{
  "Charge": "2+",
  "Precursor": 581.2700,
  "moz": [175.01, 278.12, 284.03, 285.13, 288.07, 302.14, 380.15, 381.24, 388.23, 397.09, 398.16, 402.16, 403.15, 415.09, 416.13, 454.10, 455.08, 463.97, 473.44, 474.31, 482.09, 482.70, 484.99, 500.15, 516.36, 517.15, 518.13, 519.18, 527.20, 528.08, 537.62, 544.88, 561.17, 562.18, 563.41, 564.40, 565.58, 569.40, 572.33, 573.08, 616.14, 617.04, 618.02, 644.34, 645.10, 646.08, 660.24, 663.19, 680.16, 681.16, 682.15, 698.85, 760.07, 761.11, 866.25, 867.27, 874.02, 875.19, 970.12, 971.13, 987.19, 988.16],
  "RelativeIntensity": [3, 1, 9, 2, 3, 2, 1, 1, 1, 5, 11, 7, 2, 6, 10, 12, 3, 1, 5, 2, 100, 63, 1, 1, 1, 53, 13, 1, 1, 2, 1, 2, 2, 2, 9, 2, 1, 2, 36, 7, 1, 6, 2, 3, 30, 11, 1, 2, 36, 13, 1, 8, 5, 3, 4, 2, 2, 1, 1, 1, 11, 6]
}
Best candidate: [Gln->pyro-Glu]-QSPWYDNLR, 0.99
Formula: C53H72N14O16
Calculated monoisotopic mass: 1160.5251 Da
Precursor error: +0.3 ppm
Matched intensity: 78%
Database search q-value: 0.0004
Residues whose order the peaks leave open: Q1-S2
Peaks accounted for: {"175.01": "y1", "288.07": "y2", "402.16": "y3", "403.15": "y3 isotope", "454.10": "a4", "482.09": "b4", "482.70": "y7(2+)", "517.15": "y4", "518.13": "y4 isotope", "572.33": "prec-18(2+)", "617.04": "a5", "645.10": "b5", "646.08": "b5 isotope", "663.19": "y5-17", "680.16": "y5", "681.16": "y5 isotope", "760.07": "b6", "761.11": "b6 isotope", "866.25": "y6", "867.27": "y6 isotope", "987.19": "b8", "988.16": "b8 isotope"}

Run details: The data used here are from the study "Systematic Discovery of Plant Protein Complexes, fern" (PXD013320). The sample under study is from Ceratopteris richardii. Digestion protease: trypsin. Mass spectrometer: Orbitrap Fusion. Fragment tolerance: 0.5 m/z.